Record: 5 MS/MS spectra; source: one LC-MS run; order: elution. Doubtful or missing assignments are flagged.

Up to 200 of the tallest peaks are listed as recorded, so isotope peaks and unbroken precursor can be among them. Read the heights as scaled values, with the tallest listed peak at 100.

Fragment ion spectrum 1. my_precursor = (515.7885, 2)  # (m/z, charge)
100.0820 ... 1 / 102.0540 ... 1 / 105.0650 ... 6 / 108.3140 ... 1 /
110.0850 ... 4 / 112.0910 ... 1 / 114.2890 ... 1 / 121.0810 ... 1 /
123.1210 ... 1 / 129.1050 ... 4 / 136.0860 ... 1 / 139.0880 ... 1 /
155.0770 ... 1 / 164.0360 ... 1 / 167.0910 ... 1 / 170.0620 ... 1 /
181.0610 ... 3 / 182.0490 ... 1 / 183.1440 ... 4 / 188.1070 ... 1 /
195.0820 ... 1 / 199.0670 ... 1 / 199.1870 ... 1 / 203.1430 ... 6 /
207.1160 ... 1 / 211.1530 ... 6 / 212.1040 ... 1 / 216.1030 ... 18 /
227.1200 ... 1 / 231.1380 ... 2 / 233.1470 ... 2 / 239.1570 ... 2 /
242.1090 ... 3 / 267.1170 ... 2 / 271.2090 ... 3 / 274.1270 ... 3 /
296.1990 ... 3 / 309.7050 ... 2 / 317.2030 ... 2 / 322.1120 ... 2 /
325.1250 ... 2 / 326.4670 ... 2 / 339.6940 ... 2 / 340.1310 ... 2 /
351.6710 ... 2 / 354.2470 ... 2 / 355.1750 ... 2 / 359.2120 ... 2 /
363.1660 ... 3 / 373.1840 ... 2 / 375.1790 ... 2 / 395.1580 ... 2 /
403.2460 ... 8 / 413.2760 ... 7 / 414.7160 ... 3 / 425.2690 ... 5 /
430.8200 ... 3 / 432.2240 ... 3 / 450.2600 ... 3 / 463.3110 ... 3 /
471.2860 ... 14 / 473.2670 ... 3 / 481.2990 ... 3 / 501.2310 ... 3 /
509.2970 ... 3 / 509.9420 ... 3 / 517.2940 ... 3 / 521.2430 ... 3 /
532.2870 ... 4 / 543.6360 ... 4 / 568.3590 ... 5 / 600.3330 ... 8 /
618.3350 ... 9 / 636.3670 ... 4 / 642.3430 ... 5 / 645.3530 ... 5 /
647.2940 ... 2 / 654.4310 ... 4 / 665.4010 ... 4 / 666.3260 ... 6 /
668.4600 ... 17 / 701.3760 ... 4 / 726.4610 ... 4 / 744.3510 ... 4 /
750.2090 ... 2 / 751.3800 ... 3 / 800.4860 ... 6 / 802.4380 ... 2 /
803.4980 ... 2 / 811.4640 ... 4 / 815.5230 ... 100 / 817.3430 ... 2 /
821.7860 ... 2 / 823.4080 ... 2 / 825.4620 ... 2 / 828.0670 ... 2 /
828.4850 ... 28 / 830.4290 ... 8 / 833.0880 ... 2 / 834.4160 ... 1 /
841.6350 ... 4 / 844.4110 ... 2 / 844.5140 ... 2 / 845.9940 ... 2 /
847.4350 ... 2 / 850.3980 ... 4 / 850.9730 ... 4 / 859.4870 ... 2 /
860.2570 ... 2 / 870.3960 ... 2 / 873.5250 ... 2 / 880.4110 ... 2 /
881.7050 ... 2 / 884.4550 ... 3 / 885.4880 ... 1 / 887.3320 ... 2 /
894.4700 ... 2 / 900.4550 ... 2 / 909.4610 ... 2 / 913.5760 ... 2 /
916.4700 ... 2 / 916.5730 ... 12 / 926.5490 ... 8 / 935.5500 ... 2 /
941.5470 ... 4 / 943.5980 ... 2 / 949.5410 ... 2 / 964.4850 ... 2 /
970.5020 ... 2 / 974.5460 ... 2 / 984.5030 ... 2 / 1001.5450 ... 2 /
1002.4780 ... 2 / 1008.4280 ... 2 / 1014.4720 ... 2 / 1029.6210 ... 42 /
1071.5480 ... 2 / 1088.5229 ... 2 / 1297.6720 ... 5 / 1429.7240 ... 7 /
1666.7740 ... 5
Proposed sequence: unassigned

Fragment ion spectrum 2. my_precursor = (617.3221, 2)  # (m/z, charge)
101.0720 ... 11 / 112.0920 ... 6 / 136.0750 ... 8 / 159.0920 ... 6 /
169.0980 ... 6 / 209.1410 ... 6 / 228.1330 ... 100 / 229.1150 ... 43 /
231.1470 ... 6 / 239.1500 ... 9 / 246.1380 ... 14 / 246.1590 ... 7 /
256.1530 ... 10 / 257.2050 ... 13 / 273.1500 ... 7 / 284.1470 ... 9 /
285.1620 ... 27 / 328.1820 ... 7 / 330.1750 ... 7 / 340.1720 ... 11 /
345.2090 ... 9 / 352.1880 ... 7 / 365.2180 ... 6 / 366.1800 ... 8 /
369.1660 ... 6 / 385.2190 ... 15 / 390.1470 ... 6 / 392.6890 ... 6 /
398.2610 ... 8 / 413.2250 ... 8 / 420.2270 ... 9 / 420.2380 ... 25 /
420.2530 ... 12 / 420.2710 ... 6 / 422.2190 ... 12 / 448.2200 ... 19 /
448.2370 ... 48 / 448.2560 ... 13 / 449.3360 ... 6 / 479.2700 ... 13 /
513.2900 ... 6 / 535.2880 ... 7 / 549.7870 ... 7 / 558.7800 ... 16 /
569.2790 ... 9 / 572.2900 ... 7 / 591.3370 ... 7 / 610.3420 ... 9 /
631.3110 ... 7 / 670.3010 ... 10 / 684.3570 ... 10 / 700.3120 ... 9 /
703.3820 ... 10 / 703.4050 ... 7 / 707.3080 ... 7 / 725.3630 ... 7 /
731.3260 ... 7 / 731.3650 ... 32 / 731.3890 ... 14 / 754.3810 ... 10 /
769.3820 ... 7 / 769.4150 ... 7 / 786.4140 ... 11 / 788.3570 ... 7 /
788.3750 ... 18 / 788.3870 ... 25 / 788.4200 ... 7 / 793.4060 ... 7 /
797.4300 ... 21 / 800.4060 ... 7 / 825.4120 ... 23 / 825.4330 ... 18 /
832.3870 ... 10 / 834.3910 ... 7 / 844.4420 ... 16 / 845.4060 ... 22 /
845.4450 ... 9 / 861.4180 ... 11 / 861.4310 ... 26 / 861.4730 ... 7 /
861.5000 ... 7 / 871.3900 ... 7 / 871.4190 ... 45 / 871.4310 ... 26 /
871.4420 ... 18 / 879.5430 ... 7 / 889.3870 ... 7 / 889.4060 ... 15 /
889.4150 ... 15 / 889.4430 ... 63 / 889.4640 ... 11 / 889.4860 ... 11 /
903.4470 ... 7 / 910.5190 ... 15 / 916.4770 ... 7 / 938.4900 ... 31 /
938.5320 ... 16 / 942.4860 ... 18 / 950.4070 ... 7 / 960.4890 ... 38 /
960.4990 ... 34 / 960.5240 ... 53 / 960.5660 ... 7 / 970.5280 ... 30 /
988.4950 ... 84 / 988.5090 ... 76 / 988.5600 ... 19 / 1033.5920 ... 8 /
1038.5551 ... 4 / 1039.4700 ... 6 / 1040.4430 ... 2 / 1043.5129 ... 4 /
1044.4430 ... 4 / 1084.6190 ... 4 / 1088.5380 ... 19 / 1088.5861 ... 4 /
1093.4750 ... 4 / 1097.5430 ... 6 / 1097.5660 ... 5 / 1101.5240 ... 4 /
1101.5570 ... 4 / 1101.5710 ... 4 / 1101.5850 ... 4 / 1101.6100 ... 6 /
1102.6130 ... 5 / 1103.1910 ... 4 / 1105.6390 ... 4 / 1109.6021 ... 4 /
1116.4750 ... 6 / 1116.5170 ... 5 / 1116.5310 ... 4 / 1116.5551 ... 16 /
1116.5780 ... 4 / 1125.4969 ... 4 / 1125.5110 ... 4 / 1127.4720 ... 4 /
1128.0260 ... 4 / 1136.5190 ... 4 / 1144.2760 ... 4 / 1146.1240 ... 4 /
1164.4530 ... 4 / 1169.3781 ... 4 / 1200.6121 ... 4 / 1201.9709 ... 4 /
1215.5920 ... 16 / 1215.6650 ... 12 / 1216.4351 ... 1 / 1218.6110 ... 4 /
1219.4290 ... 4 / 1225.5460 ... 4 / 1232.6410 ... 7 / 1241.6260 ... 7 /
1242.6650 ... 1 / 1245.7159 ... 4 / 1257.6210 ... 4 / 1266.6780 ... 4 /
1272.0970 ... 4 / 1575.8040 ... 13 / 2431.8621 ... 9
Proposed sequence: RQYPWGTVQV (prob. 95%)
Share of listed intensity explained: 35%
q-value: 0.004
Taxon: Homo sapiens
Annotated peaks: 228.1330 [y2-H2O], 988.4950 [b8], 889.4430 [b7], 448.2370 [b3], 871.4190 [b7-H2O], 229.1150 [y2-NH3], 960.4990 [a8], 731.3650 [b5], 970.5280 [b8-H2O], 285.1620 [b2], 861.4310 [a7], 420.2380 [a3], 788.3870 [b6], 558.7800 [b9++], 1116.5551 [b9], 246.1380 [y2], 101.0720 [Q immonium], 786.4140 [y7], 345.2090 [y3], 136.0750 [Y immonium], 366.1800 [b5++], 328.1820 [y3-NH3], 769.3820 [y7-NH3], 549.7870 [b9-H2O++], 159.0920 [W immonium]

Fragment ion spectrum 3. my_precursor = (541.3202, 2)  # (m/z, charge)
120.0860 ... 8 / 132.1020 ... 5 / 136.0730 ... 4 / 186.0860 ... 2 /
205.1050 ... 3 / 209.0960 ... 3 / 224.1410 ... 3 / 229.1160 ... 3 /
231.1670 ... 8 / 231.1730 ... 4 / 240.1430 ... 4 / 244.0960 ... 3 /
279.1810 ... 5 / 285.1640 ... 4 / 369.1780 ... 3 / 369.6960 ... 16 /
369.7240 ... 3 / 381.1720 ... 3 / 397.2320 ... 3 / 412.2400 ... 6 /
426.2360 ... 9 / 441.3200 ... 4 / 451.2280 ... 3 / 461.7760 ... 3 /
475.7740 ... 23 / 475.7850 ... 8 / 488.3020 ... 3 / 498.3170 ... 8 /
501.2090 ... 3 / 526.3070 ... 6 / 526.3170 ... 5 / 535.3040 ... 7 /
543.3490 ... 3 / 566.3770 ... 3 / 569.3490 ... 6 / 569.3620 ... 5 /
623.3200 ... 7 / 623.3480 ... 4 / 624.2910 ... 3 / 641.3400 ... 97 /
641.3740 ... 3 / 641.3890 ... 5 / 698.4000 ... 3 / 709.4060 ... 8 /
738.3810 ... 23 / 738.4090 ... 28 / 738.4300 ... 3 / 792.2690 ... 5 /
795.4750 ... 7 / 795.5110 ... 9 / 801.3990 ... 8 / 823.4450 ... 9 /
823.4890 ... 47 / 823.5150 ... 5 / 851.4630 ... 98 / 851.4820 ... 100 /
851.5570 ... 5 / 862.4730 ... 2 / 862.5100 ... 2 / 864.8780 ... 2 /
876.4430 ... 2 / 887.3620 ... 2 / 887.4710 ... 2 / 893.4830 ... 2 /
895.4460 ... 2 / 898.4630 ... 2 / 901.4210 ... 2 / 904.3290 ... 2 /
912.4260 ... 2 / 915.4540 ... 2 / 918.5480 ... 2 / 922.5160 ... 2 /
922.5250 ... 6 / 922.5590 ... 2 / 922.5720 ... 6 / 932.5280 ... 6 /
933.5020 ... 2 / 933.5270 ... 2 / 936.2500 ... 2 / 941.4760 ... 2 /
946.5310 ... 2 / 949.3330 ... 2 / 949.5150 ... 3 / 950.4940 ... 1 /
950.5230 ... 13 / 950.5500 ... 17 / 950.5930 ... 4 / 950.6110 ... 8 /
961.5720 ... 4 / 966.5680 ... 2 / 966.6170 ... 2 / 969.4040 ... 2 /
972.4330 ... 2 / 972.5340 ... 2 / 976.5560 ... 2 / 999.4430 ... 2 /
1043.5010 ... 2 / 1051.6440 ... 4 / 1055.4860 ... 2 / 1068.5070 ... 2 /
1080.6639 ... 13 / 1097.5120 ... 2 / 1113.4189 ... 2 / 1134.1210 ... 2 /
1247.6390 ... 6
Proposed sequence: RQLQDPLVI (prob. 55%) / SRKPGDPLVI (prob. 25%) / none of these (prob. 20%)
Annotated peaks (first sequence): 851.4820 [b7], 641.3400 [b5], 823.4890 [a7], 738.3810 [b6], 475.7740 [b8++], 950.5500 [b8], 369.6960 [b6++], 426.2360 [b7++], 498.3170 [a4], 623.3200 [b5-H2O], 526.3070 [b4], 932.5280 [b8-H2O], 132.1020 [y1], 441.3200 [y4], 285.1640 [b2], 231.1730 [y2], 624.2910 [b5-NH3], 933.5020 [b8-NH3], 933.5270 [b8-H2O isotope], 922.5590 [a8]

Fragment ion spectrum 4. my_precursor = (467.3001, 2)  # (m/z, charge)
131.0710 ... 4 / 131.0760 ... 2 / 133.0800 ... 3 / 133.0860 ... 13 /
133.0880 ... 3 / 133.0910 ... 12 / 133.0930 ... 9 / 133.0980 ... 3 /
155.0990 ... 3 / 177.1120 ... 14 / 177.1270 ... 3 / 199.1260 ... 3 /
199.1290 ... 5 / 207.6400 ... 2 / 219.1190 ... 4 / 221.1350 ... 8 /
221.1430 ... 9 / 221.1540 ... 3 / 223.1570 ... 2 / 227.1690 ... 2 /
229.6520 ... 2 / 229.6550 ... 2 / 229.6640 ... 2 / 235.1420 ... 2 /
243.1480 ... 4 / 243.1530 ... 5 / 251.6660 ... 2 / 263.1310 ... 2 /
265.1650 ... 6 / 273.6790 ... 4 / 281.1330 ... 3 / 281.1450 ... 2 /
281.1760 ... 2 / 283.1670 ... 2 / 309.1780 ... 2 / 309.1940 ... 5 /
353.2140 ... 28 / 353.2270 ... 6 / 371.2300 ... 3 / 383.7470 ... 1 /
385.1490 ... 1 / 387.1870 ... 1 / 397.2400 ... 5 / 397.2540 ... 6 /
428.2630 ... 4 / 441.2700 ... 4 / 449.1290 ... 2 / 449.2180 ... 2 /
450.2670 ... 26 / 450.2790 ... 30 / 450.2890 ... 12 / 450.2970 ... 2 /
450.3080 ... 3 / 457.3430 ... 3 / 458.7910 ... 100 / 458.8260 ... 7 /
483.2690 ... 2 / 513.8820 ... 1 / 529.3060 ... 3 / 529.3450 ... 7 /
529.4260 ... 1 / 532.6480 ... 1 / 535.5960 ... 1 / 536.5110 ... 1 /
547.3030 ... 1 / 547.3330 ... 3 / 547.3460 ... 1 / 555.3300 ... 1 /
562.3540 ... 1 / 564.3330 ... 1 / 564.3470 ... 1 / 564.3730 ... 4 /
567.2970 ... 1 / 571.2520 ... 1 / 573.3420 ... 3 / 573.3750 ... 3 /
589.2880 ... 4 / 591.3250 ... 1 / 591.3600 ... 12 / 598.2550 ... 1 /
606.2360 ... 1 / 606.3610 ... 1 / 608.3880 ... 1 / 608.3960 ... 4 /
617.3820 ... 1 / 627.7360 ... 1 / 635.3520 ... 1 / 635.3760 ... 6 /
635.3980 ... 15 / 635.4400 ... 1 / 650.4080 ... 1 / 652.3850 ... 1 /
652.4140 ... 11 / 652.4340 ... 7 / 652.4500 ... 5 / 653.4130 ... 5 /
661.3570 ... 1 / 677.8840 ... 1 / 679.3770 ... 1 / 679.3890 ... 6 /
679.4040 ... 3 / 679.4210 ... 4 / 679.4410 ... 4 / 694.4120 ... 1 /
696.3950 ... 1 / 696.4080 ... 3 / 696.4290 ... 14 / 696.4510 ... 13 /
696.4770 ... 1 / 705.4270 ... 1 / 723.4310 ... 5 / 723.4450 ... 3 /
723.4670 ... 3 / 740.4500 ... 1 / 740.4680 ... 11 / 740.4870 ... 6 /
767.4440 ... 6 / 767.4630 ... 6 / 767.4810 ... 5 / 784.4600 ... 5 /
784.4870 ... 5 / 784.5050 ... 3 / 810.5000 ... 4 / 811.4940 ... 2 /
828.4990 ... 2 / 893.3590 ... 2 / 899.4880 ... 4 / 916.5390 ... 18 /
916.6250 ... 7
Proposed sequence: unidentified

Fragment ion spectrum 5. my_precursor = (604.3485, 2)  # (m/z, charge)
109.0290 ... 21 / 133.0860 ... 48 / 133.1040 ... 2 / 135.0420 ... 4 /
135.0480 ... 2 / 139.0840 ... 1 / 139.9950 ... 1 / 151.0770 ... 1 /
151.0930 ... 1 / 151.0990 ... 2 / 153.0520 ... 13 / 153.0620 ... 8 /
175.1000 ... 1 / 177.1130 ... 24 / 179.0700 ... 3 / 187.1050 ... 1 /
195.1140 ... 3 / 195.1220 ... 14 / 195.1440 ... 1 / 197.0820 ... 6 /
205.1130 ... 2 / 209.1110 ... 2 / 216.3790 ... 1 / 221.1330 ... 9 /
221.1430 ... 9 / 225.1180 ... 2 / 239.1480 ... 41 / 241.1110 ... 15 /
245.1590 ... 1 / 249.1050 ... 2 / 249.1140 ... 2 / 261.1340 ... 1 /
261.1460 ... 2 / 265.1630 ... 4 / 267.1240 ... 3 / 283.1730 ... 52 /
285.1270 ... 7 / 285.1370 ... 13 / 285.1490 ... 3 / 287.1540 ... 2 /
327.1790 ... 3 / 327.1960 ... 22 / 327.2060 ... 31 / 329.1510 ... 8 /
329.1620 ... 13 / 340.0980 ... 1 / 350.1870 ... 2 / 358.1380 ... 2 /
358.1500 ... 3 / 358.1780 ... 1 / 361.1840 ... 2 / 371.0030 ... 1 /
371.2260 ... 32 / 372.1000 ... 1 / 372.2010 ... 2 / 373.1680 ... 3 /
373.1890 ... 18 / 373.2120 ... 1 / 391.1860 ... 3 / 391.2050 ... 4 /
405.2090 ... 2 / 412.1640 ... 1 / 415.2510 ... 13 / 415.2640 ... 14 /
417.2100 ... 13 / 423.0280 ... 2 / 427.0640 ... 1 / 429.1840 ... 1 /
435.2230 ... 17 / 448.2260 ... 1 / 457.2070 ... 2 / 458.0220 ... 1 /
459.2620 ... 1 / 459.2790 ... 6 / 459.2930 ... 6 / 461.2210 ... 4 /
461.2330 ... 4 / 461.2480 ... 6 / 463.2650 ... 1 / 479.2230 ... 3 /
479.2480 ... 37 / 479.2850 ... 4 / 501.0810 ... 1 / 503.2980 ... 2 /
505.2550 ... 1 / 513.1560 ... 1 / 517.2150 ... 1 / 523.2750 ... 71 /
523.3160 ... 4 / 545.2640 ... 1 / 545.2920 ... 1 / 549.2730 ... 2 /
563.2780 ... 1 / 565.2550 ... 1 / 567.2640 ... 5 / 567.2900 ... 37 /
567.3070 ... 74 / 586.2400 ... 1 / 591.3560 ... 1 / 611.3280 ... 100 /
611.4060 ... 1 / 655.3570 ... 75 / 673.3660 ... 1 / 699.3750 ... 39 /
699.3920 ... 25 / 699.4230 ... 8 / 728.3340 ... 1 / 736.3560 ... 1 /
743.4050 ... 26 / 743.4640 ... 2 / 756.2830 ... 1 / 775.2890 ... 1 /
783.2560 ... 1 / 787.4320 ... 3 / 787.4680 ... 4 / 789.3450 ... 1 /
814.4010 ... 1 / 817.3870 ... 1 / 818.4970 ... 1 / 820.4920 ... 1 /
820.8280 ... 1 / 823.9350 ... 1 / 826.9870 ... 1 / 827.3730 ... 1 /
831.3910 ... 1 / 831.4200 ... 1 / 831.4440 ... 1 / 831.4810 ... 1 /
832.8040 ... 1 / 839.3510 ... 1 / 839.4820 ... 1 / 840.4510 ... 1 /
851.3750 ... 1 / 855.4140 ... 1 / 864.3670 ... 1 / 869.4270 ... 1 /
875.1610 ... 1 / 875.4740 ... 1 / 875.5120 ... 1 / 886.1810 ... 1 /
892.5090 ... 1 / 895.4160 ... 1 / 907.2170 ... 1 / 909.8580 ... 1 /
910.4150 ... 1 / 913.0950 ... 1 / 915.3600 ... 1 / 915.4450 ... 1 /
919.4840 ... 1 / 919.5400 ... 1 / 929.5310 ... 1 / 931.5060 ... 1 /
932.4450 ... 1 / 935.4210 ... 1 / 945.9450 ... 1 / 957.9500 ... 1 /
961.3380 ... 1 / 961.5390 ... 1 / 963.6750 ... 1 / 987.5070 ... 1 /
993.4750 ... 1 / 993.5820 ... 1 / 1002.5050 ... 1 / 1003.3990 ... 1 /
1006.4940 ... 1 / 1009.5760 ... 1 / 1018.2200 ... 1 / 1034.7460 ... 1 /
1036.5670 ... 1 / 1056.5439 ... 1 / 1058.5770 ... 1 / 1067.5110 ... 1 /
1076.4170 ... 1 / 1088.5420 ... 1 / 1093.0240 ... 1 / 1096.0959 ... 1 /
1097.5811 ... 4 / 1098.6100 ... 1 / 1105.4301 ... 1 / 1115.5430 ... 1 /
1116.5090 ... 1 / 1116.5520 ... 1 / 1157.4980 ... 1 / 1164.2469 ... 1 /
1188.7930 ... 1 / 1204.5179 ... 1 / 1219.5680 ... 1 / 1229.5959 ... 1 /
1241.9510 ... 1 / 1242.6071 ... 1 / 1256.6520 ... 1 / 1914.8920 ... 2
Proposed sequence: not identified

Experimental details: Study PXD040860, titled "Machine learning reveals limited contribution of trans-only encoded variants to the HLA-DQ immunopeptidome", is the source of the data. In terms of species, the sample is from Homo sapiens. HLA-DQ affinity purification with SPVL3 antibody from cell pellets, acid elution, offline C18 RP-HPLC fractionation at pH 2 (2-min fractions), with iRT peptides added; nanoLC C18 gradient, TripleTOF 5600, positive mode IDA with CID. Conditions of this sample: run type: fraction series; strain: IHW09093; material: HLA-homozygous B lymphoblastoid cells; medium: RPMI with 15% fetal bovine serum and sodium pyruvate; extract: HLA-DQ-bound peptides (SPVL3 antibody affinity eluate); fraction: RP-HPLC fraction 22. Digestion: none; peptides measured without protease treatment. Source instrument: TripleTOF 5600.